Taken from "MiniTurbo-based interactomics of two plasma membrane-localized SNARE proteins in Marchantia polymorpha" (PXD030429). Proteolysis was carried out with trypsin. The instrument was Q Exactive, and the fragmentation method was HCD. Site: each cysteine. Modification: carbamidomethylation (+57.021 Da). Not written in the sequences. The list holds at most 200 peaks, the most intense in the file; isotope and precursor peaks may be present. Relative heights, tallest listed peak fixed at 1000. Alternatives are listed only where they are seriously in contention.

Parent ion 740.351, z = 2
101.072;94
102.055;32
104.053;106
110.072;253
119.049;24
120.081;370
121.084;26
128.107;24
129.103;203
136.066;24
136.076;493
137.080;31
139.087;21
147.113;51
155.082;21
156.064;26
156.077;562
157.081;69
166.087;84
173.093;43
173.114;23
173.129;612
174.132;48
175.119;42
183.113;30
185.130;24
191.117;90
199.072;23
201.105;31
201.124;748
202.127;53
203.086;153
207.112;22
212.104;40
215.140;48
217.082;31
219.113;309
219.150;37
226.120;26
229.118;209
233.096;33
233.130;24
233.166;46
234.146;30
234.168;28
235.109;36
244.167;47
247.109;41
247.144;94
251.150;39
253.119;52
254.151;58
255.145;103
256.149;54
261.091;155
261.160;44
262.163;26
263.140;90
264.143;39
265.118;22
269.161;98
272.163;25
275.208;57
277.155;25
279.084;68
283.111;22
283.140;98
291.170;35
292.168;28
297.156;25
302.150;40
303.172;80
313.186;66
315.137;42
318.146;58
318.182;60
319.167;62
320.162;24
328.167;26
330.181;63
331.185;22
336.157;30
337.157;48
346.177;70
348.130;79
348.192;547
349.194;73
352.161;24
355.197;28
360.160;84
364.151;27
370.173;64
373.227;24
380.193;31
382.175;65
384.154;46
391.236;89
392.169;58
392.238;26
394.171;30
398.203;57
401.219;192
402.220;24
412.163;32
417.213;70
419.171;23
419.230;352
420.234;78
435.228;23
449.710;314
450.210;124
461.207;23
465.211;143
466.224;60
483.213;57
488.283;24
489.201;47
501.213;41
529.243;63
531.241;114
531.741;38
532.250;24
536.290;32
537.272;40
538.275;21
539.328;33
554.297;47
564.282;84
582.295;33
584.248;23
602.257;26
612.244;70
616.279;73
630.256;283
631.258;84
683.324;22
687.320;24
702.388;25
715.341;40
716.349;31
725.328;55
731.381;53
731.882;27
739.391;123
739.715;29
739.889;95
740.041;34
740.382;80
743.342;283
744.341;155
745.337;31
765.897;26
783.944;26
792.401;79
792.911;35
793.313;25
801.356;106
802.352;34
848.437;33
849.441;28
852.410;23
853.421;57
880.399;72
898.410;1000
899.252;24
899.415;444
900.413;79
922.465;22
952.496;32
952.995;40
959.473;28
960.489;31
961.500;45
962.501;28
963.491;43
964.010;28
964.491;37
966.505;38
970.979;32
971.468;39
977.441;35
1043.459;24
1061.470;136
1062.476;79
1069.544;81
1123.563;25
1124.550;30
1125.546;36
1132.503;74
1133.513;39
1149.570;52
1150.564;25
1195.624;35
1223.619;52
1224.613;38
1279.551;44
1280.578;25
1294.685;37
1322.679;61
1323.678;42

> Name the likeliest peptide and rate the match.
TVFAYPGGASMEIH, near certain

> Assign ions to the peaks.
898.410 = y9 | 201.124 = b2 | 173.129 = a2 | 156.077 = y1 | 348.192 = b3 | 136.076 = imm Y | 899.415 = y9 isotope | 120.081 = imm F | 419.230 = b4 | 449.710 = y9(2+) | 219.113 = int(FA) | 110.072 = imm H | 401.219 = b4-H2O | 261.091 = int(ME) | 1061.470 = y10 | 450.210 = y9(2+) isotope | 531.241 = y10(2+) | 104.053 = imm M | 801.356 = y8 | 269.161 = y2 | 283.140 = int(PGGA) | 247.144 = int(VF) | 191.117 = int(FA-CO) | 391.236 = a4 | 564.282 = b5-H2O | 900.413 = y9 2nd isotope | 1062.476 = y10 isotope | 420.234 = b4 isotope | 1132.503 = y11 | 349.194 = b3 isotope | 616.279 = y5 | 880.399 = y9-H2O | 157.081 = y1 isotope | 382.175 = int(FAY) | 370.173 = int(PGGAS) | 330.181 = b3-H2O | 529.243 = y4 | 318.182 = int(VFA) | 318.146 = int(YPG) | 398.203 = y3 | 202.127 = b2 isotope | 174.132 = a2 isotope | 554.297 = a5 | 501.213 = int(PGGASM) | 212.104 = int(PGG) | 251.150 = y2-H2O | 1133.513 = y11 isotope | 531.741 = y10(2+) isotope | 219.150 = int(VF-CO) | 235.109 = int(AY) | 802.352 = y8 isotope | 582.295 = b5 | 233.096 = int(ME-CO) | 102.055 = imm E | 380.193 = y3-H2O | 137.080 = imm Y isotope | 183.113 = b2-H2O | 121.084 = imm F isotope | 392.238 = a4 isotope | 1043.459 = y10-H2O | 687.320 = y6 | 402.220 = b4-H2O isotope | 461.207 = int(SMEI) | 331.185 = b3-H2O isotope | 207.112 = int(AY-CO) | 155.082 = int(PG)

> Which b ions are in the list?
b2, b3, b4 and b5.

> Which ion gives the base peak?
m/z 898.410 is due to y9, that is, the last 9 residues (PGGASMEIH), charge 1+.